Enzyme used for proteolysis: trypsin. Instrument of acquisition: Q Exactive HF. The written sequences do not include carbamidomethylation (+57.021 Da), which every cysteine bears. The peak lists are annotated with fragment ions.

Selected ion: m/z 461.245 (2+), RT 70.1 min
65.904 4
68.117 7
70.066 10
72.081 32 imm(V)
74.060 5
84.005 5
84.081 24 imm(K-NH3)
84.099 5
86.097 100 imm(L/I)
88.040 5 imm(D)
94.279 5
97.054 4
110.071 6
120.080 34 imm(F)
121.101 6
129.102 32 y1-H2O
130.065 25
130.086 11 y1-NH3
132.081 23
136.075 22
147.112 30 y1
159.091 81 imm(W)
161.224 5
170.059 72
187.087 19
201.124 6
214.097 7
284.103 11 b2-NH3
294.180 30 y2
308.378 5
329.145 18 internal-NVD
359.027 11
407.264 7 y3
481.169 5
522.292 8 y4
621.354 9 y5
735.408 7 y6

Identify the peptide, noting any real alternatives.
1. WNVDIFK [0.99]